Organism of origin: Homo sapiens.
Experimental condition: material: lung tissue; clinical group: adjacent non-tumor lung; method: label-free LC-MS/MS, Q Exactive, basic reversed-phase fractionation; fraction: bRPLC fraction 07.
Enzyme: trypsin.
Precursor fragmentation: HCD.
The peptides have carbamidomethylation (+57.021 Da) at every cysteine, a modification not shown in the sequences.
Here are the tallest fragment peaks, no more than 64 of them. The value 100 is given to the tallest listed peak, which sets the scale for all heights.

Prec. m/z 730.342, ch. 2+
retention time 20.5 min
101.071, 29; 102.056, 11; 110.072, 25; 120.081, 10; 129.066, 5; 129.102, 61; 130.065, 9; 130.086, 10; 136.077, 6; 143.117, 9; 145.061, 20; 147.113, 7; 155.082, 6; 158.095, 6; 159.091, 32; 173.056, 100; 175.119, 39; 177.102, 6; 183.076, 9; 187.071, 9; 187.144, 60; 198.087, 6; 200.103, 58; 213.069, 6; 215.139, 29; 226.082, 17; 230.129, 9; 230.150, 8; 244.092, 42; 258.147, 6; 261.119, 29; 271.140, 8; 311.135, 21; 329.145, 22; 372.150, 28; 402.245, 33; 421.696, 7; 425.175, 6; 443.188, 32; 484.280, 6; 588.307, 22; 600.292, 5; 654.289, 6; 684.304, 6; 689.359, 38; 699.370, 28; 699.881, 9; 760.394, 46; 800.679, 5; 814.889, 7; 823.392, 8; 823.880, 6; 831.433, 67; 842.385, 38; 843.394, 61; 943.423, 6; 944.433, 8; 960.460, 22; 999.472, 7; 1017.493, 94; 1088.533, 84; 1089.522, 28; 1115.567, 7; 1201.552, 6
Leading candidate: [Carbamyl]-EAQAGEAATGEGGLR
Confidence: 0.99
Modified residues: carbamylation on the N-terminus
Molecular formula: C57H94N20O25
Theoretical neutral mass: 1458.6699 Da
Intensity explained: 56%
Cleavages seen: 10 of 14
Source protein: Periaxin (PRX, Q9BXM0)
Residues: 1230-1244
Order not fixed by the main ion series: G5-E6, G10-E11, G12-L14
Identified fragments:
mz,ion
175.119,y1
402.245,y4
588.307,y6
689.359,y7
760.394,y8
831.433,y9
1017.493,y11
1088.533,y12
173.056,b1
244.092,b2
372.150,b3
443.188,b4
158.095,y1-NH3
600.292,y13-NH3^2
226.082,b2-H2O
425.175,b4-H2O
145.061,a1
129.066,AG internal
187.071,GE internal
200.103,AQ internal
271.140,AQA internal
329.145,AGEA internal
101.071,imm. Q
102.056,imm. E